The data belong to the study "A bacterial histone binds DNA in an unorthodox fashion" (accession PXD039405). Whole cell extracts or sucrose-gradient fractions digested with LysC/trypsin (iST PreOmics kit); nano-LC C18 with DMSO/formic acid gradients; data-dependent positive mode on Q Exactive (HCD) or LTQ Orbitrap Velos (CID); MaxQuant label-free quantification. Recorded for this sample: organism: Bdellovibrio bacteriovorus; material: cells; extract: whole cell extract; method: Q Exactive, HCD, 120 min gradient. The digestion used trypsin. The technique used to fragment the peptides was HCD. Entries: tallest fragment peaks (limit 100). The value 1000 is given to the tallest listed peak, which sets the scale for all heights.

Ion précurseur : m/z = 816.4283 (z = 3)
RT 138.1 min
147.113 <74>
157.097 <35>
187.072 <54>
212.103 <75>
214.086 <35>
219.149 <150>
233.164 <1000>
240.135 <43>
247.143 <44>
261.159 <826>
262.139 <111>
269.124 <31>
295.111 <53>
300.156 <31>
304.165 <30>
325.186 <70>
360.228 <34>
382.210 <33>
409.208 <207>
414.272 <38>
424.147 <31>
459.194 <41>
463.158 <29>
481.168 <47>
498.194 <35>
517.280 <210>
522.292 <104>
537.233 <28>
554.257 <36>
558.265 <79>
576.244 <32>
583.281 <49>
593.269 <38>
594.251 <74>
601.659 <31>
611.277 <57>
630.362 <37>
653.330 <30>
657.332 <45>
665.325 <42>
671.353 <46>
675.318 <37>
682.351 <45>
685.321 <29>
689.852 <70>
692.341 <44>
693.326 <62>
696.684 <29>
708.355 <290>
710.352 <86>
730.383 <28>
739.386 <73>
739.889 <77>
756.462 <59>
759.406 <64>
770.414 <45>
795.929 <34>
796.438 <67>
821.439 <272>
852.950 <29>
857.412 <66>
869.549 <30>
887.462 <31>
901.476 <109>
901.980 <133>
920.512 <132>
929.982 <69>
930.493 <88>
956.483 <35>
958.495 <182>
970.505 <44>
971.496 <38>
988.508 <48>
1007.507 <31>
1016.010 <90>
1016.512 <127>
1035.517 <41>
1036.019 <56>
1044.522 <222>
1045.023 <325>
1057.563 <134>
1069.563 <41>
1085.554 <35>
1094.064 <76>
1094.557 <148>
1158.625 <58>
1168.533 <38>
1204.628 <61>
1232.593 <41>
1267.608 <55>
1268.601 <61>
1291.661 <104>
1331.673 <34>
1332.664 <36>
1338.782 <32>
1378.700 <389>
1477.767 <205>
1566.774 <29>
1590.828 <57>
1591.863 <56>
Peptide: LFVGN[Deamidated]GGPNLVSSFHVIGEIFDK (99%)
PTMs: deamidation on N5
Molecular formula: C114H171N27O33
Share of listed intensity explained: 72%
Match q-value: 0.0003
Measured neutral mass: 2446.263 Da
Order not shown by the fragments: L1-F2, G18-E19
Matched peaks: 147.113 [y1] | 157.097 [int. VG] | 187.072 [int. GE] | 212.103 [int. PN] | 219.149 [int. FV-CO] | 233.164 [a2] | 247.143 [int. FV] | 261.159 [b2] | 262.139 [y2] | 269.124 [int. GPN] | 300.156 [int. IGE] | 304.165 [int. FVG] | 325.186 [int. PNL] | 360.228 [b3] | 382.210 [int. GPNL] | 409.208 [y3] | 459.194 [int. SSFH] | 522.292 [y4] | 689.852 [y12(2+)] | 696.684 [y20(3+)] | 708.355 [y6] | 730.383 [y13-H2O(2+)] | 739.386 [y13(2+)] | 739.889 [y13(2+) 13C] | 795.929 [y14(2+)] | 821.439 [y7] | 852.950 [y15(2+)] | 857.412 [b9] | 901.476 [y16(2+)] | 901.980 [y16(2+) 13C] | 920.512 [y8] | 929.982 [y17(2+)] | 958.495 [y18(2+)] | 970.505 [b10] | 1016.010 [y19(2+)] | 1016.512 [y19(2+) 13C] | 1035.517 [y20-H2O(2+)] | 1036.019 [y20-H2O(2+) 13C] | 1044.522 [y20(2+)] | 1045.023 [y20(2+) 13C] | 1057.563 [y9] | 1069.563 [b11] | 1094.064 [y21(2+)] | 1094.557 [y21(2+) 13C] | 1204.628 [y10] | 1291.661 [y11] | 1378.700 [y12] | 1477.767 [y13]